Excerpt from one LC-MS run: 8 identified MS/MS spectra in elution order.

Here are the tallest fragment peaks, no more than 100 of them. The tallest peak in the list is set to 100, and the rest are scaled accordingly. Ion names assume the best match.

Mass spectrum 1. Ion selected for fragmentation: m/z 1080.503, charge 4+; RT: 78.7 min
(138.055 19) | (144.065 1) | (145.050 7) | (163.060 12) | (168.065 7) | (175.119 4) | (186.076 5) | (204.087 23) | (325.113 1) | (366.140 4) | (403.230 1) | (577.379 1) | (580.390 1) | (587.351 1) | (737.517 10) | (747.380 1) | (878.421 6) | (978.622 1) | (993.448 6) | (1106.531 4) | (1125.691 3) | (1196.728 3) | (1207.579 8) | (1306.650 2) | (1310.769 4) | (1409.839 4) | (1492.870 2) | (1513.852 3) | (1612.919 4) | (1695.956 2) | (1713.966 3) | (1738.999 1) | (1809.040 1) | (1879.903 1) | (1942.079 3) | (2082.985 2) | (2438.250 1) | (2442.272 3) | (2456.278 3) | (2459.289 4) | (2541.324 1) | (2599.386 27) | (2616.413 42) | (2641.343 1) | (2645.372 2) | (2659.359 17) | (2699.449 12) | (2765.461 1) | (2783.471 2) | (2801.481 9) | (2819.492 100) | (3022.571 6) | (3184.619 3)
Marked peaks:
* 138.055 = HexNAc fragment oxonium
* 144.065 = HexNAc fragment oxonium
* 168.065 = HexNAc-2H2O oxonium
* 175.119 = y1
* 186.076 = HexNAc-H2O oxonium
* 204.087 = HexNAc oxonium
* 366.140 = HexHexNAc oxonium
* 403.230 = y3
* 587.351 = y5
* 737.517 = b1
* 747.380 = y6
* 878.421 = y7
* 978.622 = b4
* 993.448 = y8
* 1106.531 = y9
* 1125.691 = b5
* 1196.728 = b6
* 1207.579 = y10
* 1306.650 = y11
* 1310.769 = b7
* 1409.839 = b8
* 1492.870 = b9-H2O
* 1738.999 = b11
* 1879.903 = y17
* 2616.413 = Y0
* 2819.492 = Y1
* 3022.571 = Y2
* 3184.619 = Y3
Sequence: (+304.21)-K(+304.21)PGSFAN(+1702.58)VTIDMC(+57.02)AIIDR - 90%

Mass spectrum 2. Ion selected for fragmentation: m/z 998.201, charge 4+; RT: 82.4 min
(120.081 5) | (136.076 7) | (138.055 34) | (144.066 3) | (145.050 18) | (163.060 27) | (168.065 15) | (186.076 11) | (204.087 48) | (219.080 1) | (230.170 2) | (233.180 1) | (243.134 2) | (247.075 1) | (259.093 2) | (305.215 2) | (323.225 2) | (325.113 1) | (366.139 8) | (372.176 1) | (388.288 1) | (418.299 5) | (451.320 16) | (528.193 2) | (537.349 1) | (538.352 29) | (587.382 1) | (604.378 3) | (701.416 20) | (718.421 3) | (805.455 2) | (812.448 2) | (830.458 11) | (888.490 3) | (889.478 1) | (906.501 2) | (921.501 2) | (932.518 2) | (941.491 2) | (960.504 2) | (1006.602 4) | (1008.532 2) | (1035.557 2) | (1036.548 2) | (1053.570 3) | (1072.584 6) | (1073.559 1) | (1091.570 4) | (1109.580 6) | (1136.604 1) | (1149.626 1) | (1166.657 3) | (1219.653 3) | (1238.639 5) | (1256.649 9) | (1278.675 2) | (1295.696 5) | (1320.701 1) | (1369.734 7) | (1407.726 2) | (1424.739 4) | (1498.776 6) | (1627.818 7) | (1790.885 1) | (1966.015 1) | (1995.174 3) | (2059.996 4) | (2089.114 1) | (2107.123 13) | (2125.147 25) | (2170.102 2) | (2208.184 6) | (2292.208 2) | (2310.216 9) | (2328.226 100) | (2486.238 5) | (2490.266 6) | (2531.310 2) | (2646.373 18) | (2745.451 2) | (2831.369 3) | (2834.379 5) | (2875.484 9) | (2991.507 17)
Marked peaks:
* 120.081 = Imm-F
* 136.076 = Imm-Y
* 138.055 = HexNAc fragment oxonium
* 144.066 = HexNAc fragment oxonium
* 168.065 = HexNAc-2H2O oxonium
* 186.076 = HexNAc-H2O oxonium
* 204.087 = HexNAc oxonium
* 243.134 = internal LE
* 259.093 = internal EE
* 305.215 = intact tag
* 366.139 = HexHexNAc oxonium
* 372.176 = internal LEE
* 418.299 = b1
* 451.320 = y1
* 528.193 = Hex2HexNAc oxonium
* 538.352 = y2
* 604.378 = b2
* 701.416 = y3
* 718.421 = b3
* 805.455 = b4
* 812.448 = y4-H2O
* 830.458 = y4
* 888.490 = b5-H2O
* 889.478 = b5-NH3
* 906.501 = b5
* 941.491 = y5-H2O
* 1035.557 = b6-H2O
* 1036.548 = b6-NH3
* 1053.570 = b6
* 1072.584 = y6
* 1149.626 = b7-NH3
* 1166.657 = b7
* 1219.653 = y7
* 1278.675 = b8-NH3
* 1295.696 = b8
* 1320.701 = y8
* 1407.726 = y9
* 1424.739 = b9
* 2125.147 = Y0
* 2328.226 = Y1
* 2531.310 = Y2
Sequence: (+304.21)-LWN(+1864.63)STFLEEYSK(+304.21) - 90%

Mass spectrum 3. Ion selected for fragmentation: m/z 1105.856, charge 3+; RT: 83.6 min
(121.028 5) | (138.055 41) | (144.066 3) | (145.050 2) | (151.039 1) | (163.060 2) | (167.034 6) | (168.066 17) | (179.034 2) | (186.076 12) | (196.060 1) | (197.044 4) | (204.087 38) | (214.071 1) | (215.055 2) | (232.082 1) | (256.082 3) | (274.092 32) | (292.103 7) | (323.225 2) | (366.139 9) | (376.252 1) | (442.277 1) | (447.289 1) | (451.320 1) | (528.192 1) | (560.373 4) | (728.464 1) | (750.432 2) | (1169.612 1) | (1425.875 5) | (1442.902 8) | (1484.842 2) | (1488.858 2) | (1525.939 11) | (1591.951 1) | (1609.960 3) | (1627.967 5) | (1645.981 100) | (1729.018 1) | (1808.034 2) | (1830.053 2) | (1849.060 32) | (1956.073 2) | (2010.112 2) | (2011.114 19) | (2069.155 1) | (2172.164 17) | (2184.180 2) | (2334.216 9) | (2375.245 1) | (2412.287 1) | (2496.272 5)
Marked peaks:
* 138.055 = HexNAc fragment oxonium
* 144.066 = HexNAc fragment oxonium
* 168.066 = HexNAc-2H2O oxonium
* 186.076 = HexNAc-H2O oxonium
* 204.087 = HexNAc oxonium
* 274.092 = NeuAc-H2O oxonium
* 292.103 = NeuAc oxonium
* 366.139 = HexHexNAc oxonium
* 376.252 = b1
* 442.277 = y4
* 528.192 = Hex2HexNAc oxonium
* 1442.902 = Y0
* 1645.981 = Y1
* 1849.060 = Y2
* 2011.114 = Y3
Sequence: (+304.21)-AN(+1872.65)ATLLLGPLR - 90%

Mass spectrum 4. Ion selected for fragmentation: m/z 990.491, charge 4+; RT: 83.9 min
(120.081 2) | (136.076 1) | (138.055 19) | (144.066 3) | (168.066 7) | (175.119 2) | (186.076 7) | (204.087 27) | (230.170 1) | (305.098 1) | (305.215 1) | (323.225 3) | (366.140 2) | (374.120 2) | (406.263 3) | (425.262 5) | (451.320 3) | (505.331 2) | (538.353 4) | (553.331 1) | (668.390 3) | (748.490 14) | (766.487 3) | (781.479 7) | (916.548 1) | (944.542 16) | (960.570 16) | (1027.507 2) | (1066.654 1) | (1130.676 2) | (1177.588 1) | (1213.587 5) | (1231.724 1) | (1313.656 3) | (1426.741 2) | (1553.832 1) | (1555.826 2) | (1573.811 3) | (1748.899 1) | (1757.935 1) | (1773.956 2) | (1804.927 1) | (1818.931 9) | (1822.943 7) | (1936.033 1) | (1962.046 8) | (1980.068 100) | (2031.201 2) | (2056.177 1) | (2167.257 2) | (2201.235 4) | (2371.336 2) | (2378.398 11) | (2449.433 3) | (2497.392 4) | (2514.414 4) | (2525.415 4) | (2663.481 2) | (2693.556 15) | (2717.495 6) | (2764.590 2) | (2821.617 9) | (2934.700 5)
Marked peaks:
* 136.076 = Imm-Y
* 138.055 = HexNAc fragment oxonium
* 144.066 = HexNAc fragment oxonium
* 168.066 = HexNAc-2H2O oxonium
* 186.076 = HexNAc-H2O oxonium
* 204.087 = HexNAc oxonium
* 305.215 = intact tag
* 366.140 = HexHexNAc oxonium
* 406.263 = b1
* 451.320 = y1
* 505.331 = b2
* 538.353 = y2
* 668.390 = b3
* 748.490 = y4
* 781.479 = b4
* 916.548 = a5
* 944.542 = b5
* 960.570 = y6
* 1130.676 = y8
* 1231.724 = y9
* 2514.414 = Y0
* 2717.495 = Y1
Sequence: (+304.21)-TVYLYPNQTGLPDPLSK(+304.21) with an N-glycan of about 1445 Da, composition not settled - 90%

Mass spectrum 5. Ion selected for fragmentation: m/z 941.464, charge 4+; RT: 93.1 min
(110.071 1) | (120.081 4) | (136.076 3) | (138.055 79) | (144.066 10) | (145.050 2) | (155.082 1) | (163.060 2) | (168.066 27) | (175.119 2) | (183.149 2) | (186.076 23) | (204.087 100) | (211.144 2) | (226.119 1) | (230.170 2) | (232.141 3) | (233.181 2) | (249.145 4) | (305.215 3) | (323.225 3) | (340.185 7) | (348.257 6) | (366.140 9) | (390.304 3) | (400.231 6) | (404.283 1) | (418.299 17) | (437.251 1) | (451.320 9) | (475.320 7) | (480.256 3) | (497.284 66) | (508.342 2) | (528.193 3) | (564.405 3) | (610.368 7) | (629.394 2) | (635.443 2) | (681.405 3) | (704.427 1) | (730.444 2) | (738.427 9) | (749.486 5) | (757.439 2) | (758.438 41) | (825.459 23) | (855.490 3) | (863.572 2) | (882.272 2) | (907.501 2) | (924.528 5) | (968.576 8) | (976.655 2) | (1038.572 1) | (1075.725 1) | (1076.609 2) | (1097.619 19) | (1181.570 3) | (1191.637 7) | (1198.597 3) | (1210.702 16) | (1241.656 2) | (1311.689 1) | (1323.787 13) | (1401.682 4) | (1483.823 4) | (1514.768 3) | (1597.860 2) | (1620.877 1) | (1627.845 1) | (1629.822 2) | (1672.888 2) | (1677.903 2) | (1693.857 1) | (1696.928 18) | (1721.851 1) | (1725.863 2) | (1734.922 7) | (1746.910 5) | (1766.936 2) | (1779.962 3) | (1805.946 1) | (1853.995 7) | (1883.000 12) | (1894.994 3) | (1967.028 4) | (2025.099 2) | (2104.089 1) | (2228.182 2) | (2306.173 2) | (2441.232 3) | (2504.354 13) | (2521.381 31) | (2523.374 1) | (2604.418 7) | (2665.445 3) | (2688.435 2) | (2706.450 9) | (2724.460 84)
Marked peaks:
* 138.055 = HexNAc fragment oxonium
* 144.066 = HexNAc fragment oxonium
* 155.082 = internal GP
* 168.066 = HexNAc-2H2O oxonium
* 175.119 = y1
* 183.149 = internal PL-CO
* 186.076 = HexNAc-H2O oxonium
* 204.087 = HexNAc oxonium
* 211.144 = internal PL
* 226.119 = internal PAG
* 232.141 = y2
* 249.145 = y5++
* 305.215 = intact tag
* 340.185 = internal EPL
* 366.140 = HexHexNAc oxonium
* 390.304 = a1
* 400.231 = y4
* 418.299 = b1
* 475.320 = b2
* 480.256 = y5-NH3
* 497.284 = y5
* 528.193 = Hex2HexNAc oxonium
* 610.368 = y6
* 629.394 = b4
* 681.405 = y7
* 730.444 = a5
* 738.427 = y8
* 758.438 = b5
* 825.459 = y9
* 855.490 = b6
* 907.501 = y10-NH3
* 924.528 = y10
* 968.576 = b7
* 1038.572 = y11
* 1097.619 = b8
* 1181.570 = y12-NH3
* 1198.597 = y12
* 1210.702 = b9
* 1311.689 = y13
* 1323.787 = b10
* 1483.823 = b11
* 1597.860 = b12
* 1696.928 = b13
* 1746.910 = y17-NH3
* 1766.936 = b14-NH3
* 1894.994 = b16-NH3
* 2025.099 = b17
* 2104.089 = y21
* 2521.381 = Y0
* 2724.460 = Y1
Sequence: (+304.21)-IGPGEPLELLC(+57.02)NVSGALPPAGR with an N-glycan of about 1241 Da, composition not settled - 90%

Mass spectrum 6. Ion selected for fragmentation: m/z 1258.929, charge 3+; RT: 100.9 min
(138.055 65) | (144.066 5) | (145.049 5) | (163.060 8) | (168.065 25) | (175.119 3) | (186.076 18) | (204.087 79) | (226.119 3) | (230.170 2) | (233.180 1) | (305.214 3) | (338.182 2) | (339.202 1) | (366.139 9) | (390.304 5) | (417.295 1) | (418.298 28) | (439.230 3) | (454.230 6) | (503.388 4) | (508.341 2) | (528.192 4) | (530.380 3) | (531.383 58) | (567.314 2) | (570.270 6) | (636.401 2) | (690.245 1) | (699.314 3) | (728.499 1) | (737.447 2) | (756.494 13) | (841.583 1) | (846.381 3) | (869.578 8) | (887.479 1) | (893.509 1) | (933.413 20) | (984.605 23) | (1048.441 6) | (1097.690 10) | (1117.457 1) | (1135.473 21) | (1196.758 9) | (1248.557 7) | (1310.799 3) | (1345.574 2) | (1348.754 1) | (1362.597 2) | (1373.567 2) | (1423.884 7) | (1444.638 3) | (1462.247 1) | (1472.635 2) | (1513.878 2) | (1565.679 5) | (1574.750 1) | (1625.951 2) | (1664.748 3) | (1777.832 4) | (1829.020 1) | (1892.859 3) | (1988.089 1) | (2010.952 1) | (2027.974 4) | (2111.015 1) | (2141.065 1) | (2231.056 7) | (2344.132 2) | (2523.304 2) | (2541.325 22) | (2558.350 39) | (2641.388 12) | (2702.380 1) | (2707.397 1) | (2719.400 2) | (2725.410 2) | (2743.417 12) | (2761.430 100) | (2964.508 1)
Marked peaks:
* 138.055 = HexNAc fragment oxonium
* 144.066 = HexNAc fragment oxonium
* 168.065 = HexNAc-2H2O oxonium
* 175.119 = y1
* 186.076 = HexNAc-H2O oxonium
* 204.087 = HexNAc oxonium
* 226.119 = internal PQ
* 305.214 = intact tag
* 338.182 = y2
* 339.202 = internal LPQ
* 366.139 = HexHexNAc oxonium
* 390.304 = a1
* 418.298 = b1
* 439.230 = y3
* 454.230 = internal PQID
* 503.388 = a2
* 528.192 = Hex2HexNAc oxonium
* 531.383 = b2
* 567.314 = internal PQIDI
* 570.270 = y4
* 699.314 = y5
* 728.499 = a4
* 756.494 = b4
* 841.583 = a5
* 846.381 = y6
* 869.578 = b5
* 933.413 = y7
* 984.605 = b6
* 1048.441 = y8
* 1097.690 = b7
* 1117.457 = y9-H2O
* 1135.473 = y9
* 1196.758 = b8
* 1248.557 = y10
* 1310.799 = b9
* 1345.574 = y11-NH3
* 1362.597 = y11
* 1423.884 = b10
* 1444.638 = y12-NH3
* 1574.750 = y13
* 1625.951 = b12
* 2010.952 = y17-NH3
* 2027.974 = y17
* 2141.065 = y18
* 2558.350 = Y0
* 2761.430 = Y1
* 2964.508 = Y2
Sequence: (+304.21)-LLPQIDIVN(+1216.42)ISDSFEMTYR - 90%

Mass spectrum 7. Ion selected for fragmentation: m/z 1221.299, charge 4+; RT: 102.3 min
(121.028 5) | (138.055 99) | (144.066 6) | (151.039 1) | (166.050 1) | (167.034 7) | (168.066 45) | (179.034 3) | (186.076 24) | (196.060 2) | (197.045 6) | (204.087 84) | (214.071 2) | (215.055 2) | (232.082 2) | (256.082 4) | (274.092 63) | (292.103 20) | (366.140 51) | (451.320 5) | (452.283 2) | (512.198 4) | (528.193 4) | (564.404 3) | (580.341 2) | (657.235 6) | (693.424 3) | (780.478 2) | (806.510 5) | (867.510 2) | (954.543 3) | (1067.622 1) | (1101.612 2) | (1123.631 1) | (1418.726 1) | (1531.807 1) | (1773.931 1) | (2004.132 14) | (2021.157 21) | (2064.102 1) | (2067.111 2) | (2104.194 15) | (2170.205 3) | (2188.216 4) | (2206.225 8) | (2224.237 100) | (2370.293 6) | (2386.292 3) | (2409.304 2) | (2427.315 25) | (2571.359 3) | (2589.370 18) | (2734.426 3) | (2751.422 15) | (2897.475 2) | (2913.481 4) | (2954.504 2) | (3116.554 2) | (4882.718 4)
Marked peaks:
* 138.055 = HexNAc fragment oxonium
* 144.066 = HexNAc fragment oxonium
* 168.066 = HexNAc-2H2O oxonium
* 186.076 = HexNAc-H2O oxonium
* 204.087 = HexNAc oxonium
* 274.092 = NeuAc-H2O oxonium
* 292.103 = NeuAc oxonium
* 366.140 = HexHexNAc oxonium
* 451.320 = y1
* 452.283 = b1
* 528.193 = Hex2HexNAc oxonium
* 564.404 = y2
* 580.341 = b2
* 657.235 = HexHexNAcNeuAc oxonium
* 693.424 = b3
* 780.478 = y4
* 806.510 = b4
* 867.510 = y5
* 954.543 = y6
* 1067.622 = b6
* 1101.612 = y7
* 2021.157 = Y0
* 2224.237 = Y1
* 2427.315 = Y2
* 2589.370 = Y3
* 2751.422 = Y4
* 2913.481 = Y5
Sequence: (+304.21)-FQLLNFSSSELK(+304.21) with an N-glycan of about 2861 Da, composition not settled - 90%

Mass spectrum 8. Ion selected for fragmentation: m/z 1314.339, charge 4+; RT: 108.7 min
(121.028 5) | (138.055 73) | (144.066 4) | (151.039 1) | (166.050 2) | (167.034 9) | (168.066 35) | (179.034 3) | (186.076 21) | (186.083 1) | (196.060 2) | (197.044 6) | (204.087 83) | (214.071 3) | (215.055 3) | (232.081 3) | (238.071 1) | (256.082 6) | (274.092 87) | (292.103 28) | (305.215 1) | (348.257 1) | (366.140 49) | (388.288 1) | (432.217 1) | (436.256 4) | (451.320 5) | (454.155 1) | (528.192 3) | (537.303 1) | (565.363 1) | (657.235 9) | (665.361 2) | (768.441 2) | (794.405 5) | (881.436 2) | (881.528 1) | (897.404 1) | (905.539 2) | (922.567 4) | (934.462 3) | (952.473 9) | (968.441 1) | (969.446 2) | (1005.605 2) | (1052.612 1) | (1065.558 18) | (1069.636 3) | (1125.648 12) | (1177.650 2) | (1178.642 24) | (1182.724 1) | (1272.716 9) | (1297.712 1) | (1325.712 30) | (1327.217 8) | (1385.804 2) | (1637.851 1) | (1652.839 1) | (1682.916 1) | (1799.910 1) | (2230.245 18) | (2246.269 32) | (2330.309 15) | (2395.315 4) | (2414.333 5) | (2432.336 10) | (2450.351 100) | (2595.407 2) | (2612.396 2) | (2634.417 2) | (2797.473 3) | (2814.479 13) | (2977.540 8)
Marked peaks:
* 138.055 = HexNAc fragment oxonium
* 144.066 = HexNAc fragment oxonium
* 168.066 = HexNAc-2H2O oxonium
* 186.076 = HexNAc-H2O oxonium
* 204.087 = HexNAc oxonium
* 274.092 = NeuAc-H2O oxonium
* 292.103 = NeuAc oxonium
* 305.215 = intact tag
* 366.140 = HexHexNAc oxonium
* 436.256 = b1
* 451.320 = y1
* 528.192 = Hex2HexNAc oxonium
* 537.303 = b2
* 565.363 = y2
* 657.235 = HexHexNAcNeuAc oxonium
* 665.361 = b3
* 794.405 = b4
* 881.436 = b5
* 905.539 = y5-NH3
* 922.567 = y5
* 934.462 = b6-H2O
* 952.473 = b6
* 1052.612 = y6-NH3
* 1065.558 = b7
* 1069.636 = y6
* 1178.642 = b8
* 1182.724 = y7
* 1297.712 = a9
* 1325.712 = b9
* 1327.217 = Y2++
* 1682.916 = b12
* 2450.351 = Y1
* 2977.540 = Y4
Sequence: (+304.21)-MTQESALIFPFLNK(+304.21) with an N-glycan of about 3007 Da, composition not settled - 90%

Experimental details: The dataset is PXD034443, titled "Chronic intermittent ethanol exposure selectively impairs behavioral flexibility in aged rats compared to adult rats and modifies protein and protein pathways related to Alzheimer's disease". The specimen is from Rattus norvegicus. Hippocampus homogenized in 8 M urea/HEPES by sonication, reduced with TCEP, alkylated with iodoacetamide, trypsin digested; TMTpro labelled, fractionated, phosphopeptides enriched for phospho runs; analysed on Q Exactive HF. Conditions of this sample: material: hippocampus; time: aged (70 weeks old at start); tmt mix: ethanol gavage and water gavage rats; fraction: 8. enzyme=trypsin. MS used: Q Exactive HF.